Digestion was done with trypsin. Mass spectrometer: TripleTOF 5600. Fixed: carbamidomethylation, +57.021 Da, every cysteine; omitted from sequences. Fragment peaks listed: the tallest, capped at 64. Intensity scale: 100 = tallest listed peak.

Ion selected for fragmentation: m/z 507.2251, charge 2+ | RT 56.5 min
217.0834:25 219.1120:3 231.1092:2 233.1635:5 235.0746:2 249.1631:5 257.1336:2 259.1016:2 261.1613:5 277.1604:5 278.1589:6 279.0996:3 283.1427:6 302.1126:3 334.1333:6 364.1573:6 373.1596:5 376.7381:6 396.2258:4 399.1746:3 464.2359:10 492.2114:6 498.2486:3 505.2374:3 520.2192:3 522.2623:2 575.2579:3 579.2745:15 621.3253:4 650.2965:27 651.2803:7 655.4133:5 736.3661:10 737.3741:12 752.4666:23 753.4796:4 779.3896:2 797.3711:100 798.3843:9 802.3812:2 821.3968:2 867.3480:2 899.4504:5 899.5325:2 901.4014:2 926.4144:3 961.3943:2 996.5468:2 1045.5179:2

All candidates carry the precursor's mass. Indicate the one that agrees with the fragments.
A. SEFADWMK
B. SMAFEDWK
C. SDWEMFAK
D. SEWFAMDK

A, i.e. SEFADWMK. In terms of matched b and y ions, the counts are 7 for A, 2 for B, 2 for C and 4 for D.

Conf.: high, 99%
Identified fragments: y2 (278.1589), y3 (464.2359), y5 (650.2965), y6 (797.3711), y7 (926.4144), b2 (217.0834), b3 (364.1573), b7 (867.3480), int FADW (520.2192)